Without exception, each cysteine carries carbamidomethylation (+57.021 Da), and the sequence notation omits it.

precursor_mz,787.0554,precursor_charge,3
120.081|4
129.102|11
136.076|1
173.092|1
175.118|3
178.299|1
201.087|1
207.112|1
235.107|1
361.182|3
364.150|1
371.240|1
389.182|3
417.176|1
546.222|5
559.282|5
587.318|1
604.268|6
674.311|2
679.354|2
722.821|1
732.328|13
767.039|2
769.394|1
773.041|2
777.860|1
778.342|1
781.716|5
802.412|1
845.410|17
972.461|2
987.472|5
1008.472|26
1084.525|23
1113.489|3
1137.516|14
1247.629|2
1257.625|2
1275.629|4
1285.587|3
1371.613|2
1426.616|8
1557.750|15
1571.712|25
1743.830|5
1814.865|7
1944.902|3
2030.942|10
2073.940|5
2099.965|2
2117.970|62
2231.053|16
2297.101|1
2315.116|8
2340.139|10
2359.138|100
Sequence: no reliable match
Neutral mass: 2358.144 Da

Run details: This one is from Homo sapiens. Affinity purification-mass spectrometry of Twin-Strep-tagged PD-1 expressed in Jurkat T cells to define the PD-1 interactome after contact with Raji B cells, with or without PD-L1 and the superantigen SEE. Cells were lysed before or 2 and 5 min after contact, with untagged PD-1 Jurkat cells as specificity controls, in three biological replicates. The runs here are peak lists from data-dependent runs used for spectral library building. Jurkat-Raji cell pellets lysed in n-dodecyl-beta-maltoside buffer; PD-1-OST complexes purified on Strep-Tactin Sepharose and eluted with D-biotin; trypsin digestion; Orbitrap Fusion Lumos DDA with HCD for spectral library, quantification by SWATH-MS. Sample details: strain: Jurkat T cells with Raji B cells; material: cell lysate; extract: Strep-Tactin affinity purification of PD-1 complexes. Protease for the digest: trypsin. Instrument for these spectra: Orbitrap Fusion Lumos. These are deconvoluted peaks, so an ion of higher charge, the precursor included, can appear at its 1+ m/z.